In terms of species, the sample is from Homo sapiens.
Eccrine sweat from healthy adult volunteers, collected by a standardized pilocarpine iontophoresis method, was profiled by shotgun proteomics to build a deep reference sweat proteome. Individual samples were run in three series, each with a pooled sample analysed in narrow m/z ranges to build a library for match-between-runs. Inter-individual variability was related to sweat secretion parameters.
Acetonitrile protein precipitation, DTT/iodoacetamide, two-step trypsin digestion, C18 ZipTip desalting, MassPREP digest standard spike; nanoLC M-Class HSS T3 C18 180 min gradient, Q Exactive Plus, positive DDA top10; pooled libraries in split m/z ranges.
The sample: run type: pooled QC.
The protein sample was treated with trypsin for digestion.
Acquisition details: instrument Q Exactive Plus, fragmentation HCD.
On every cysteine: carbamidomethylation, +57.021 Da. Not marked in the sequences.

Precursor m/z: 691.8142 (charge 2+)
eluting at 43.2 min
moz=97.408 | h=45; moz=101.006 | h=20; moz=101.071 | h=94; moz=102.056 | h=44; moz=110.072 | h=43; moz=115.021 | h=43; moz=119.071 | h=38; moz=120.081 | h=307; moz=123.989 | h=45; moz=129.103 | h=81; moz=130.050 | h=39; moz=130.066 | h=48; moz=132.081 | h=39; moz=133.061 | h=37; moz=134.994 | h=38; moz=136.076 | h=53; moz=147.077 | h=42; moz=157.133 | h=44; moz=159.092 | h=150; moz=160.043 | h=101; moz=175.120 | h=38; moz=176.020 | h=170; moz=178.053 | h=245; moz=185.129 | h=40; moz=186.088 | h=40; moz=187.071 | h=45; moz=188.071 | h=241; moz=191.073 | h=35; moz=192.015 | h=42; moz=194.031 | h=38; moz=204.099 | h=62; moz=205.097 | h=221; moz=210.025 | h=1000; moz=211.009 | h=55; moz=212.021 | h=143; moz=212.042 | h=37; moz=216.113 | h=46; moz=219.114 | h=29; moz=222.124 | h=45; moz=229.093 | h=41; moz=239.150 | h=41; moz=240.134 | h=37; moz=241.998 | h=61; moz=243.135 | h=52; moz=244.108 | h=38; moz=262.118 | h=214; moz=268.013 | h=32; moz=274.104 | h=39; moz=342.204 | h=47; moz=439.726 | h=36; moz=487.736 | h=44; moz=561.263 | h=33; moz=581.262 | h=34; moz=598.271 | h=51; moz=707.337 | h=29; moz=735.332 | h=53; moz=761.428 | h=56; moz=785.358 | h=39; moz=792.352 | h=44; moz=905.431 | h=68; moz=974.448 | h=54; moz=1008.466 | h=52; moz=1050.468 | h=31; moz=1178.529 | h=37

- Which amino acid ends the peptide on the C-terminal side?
  W (tryptophan).

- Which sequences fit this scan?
  * FGQGAHHGLSEGW: 99%

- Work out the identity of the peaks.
  101.071 (imm. Q) | 102.056 (imm. E) | 110.072 (imm. H) | 120.081 (imm. F) | 159.092 (imm. W) | 205.097 (b2) | 244.108 (y2-H2O) | 262.118 (y2) | 274.104 (int. SEG) | 487.736 (b10-H2O^2+) | 561.263 (b11^2+) | 581.262 (b12-NH3^2+) | 598.271 (b6) | 707.337 (a7) | 735.332 (b7) | 785.358 (y7) | 792.352 (b8) | 905.431 (b9) | 974.448 (b10-H2O) | 1050.468 (y10) | 1178.529 (b12)

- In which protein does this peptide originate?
  Suprabasin (SBSN, Q6UWP8), residues 206 to 218.

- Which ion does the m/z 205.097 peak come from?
  At m/z 205.097: b2, corresponding to the first 2 residues (FG), charge 1+.